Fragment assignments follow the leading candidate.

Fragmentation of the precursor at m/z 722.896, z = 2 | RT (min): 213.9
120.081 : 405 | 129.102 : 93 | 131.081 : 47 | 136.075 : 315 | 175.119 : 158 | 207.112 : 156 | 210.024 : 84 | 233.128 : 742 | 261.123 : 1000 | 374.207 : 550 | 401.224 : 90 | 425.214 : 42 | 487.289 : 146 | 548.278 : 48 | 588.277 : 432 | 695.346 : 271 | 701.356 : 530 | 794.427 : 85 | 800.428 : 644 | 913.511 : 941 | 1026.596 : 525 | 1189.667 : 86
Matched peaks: a2 131.081, imm. Y 136.075, y1 175.119, internal-PY-CO 233.128, internal-PY 261.123, internal-PYI 374.207, y3 425.214, internal-PYIL 487.289, y4 588.277, y5 701.356, y6 800.428, y7 913.511, y8 1026.596, y9 1189.667
Putative IDs:
- SAPYILVLYYSR: very strong, 99%
Modified residues: none; Monoisotopic mass: 1443.7762 Da; Backbone bonds with an ion: 8 of 11; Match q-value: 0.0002; Protein: NAD(P)H dehydrogenase (Quinone) (PP_1644, Q88MC9); Organism: Pseudomonas putida; Precursor neutral mass: 1443.777 Da; Order not fixed by the main ion series: S1-P3, Y10-S11

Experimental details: Species: Pseudomonas putida KT2440. The study asks how loss of the tRNA pseudouridine synthases TruA or RluA changes the proteome of Pseudomonas putida, in relation to an elevated mutation frequency. Wild-type, truA deletion and rluA deletion strains were grown in three independent cultures each to mid-log phase and compared by label-free whole-cell proteomics. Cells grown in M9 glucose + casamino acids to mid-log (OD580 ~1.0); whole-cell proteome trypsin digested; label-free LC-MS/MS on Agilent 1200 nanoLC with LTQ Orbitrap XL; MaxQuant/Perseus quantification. Sample details: strain: PaW85 (KT2440 isogenic); material: whole cells; genotype: truA deletion; medium: M9 glucose + casamino acids; time: mid-log phase. Digestion: trypsin. The data come from LTQ Orbitrap XL.